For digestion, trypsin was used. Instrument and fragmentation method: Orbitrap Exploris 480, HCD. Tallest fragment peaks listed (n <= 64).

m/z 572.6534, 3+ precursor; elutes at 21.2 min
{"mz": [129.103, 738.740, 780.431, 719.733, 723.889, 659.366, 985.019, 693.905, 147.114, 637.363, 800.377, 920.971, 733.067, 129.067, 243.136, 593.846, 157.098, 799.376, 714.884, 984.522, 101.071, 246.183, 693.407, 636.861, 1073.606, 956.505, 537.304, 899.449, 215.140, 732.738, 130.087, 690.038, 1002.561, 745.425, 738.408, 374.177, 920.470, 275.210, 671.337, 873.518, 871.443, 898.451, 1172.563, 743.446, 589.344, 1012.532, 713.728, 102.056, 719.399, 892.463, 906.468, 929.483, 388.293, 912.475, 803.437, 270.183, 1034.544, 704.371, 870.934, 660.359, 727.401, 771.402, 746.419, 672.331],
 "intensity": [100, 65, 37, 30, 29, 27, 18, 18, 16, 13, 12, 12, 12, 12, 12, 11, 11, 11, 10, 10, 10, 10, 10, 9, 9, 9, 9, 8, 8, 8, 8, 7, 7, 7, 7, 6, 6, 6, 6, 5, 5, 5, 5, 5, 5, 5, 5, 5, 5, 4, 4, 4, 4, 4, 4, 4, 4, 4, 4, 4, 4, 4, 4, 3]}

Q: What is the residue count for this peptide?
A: The peptide is 15 residues long.

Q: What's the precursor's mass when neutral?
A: That works out to 1714.938 Da: (m/z − 1.00728) × 3.

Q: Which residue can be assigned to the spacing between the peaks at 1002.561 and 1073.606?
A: That is a gap of 71.045, so it matches alanine (A) (residue mass 71.037).

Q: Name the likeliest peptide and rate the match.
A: GVIEMLAEKNQDIKK
ID confidence: 99%

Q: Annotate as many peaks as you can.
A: Imm-Q = 101.07, Imm-E = 102.06, a2 = 129.10, y1-NH3 = 130.09, y1 = 147.11, b2 = 157.10, internal IE-CO = 215.14, internal IE = 243.14, b3 = 270.18, y2 = 275.21, internal IEM = 374.18, y3 = 388.29, y9++ = 537.30, y10++ = 593.85, y11++ = 659.37, y12-H2O++ = 714.88, y12++ = 723.89, y6 = 745.43, y13++ = 780.43, y7 = 873.52, y8 = 1002.56, y9 = 1073.61

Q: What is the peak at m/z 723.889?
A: The peak at m/z 723.889 is y12++: the last 12 residues (EMLAEKNQDIKK), charge 2+.

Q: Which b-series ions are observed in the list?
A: b2 and b3.

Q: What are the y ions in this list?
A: y1, y2, y3, y6, y7, y8, y9, y10, y11, y12 and y13.